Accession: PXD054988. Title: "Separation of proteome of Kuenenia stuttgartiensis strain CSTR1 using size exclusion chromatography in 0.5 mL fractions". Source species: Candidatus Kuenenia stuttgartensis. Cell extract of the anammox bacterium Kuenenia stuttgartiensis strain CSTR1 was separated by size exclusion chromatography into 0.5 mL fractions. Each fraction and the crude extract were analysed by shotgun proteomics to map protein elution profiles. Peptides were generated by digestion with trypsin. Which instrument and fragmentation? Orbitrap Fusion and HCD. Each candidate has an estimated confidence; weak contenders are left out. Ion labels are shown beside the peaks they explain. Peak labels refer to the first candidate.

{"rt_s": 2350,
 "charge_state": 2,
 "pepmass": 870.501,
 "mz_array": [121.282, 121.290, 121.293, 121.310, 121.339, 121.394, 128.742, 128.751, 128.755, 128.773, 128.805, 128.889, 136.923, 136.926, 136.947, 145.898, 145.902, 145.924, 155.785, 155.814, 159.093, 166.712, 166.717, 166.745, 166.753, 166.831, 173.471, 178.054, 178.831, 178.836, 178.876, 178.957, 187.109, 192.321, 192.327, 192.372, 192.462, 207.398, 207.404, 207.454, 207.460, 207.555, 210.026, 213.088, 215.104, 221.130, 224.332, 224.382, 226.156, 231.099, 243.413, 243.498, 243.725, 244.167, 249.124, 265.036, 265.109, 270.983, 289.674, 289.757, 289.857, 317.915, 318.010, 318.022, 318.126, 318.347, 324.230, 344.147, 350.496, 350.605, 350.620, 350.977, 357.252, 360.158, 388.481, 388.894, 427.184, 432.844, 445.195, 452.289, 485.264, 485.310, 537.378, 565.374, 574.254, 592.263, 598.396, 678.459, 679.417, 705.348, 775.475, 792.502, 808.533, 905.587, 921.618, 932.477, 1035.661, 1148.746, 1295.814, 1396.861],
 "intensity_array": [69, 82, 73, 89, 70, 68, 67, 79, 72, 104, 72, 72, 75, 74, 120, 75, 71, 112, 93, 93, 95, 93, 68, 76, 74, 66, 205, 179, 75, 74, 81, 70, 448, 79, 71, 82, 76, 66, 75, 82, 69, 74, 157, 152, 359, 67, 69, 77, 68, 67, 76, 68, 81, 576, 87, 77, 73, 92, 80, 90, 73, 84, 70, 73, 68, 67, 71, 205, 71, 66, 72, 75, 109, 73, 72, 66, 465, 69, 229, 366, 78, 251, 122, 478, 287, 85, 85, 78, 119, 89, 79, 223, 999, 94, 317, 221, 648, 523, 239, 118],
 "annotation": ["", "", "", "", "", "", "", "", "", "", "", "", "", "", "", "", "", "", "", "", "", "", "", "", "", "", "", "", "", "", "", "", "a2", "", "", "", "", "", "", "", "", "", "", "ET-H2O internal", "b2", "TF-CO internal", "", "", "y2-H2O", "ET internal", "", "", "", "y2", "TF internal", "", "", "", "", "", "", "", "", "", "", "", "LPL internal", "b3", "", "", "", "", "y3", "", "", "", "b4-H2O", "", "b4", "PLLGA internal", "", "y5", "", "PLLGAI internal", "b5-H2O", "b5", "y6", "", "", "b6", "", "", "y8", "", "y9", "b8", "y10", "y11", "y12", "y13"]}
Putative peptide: DVETFLNLPLLGAIPK [0.99]
Mods: none; Explained intensity: 55%; Bonds covered: 11 of 15; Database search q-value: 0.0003; Observed mass: 1738.987 Da; Stretches of unproven order: D1-V2, P9-L10, G12-A13, P15-K16